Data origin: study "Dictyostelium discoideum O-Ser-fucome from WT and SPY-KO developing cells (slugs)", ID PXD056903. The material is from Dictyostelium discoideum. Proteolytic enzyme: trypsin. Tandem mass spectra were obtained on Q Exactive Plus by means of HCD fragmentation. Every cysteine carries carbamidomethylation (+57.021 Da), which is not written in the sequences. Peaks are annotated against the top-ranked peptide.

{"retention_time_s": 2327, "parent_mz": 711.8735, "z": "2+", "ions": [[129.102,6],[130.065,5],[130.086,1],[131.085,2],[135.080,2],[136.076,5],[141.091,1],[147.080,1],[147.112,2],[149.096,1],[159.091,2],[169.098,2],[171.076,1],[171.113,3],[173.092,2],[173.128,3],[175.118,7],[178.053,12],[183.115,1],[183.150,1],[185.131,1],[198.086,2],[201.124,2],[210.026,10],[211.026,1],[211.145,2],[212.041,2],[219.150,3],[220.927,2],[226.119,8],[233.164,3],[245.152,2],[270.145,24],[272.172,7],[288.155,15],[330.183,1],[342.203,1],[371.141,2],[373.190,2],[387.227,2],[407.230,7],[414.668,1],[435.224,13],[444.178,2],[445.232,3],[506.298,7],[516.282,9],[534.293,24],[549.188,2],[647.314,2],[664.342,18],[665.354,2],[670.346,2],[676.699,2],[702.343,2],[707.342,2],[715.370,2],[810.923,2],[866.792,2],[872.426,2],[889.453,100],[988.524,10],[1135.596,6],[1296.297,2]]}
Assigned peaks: 175.118 y1 +R | 664.342 y6 | 889.453 y8 +PQ | 445.232 y8^2 | 988.524 y9 +V | 1135.596 y10 +F | 288.155 b3 +SSL | 435.224 b4 +F | 534.293 b5 +V | 647.314 y6-NH3 | 872.426 y8-NH3 | 270.145 b3-H2O | 516.282 b5-H2O | 407.230 a4 | 506.298 a5 | 173.128 int SL-CO | 183.115 int SL-H2O | 201.124 int SL | 226.119 int PQ
Best match: SSLFVPQPSSFAR
Certainty: 0.90
PTMs: none; Elemental formula: C65H99N17O19; Calculated monoisotopic mass: 1421.7303 Da; Mass error: +1.5 ppm; Matched intensity: 69%; Cleavages seen: 5 of 12; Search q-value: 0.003; Organism: Dictyostelium discoideum; Observed mass: 1421.732 Da; Residues the ladder does not order: S1-L3, P6-Q7, P8-A12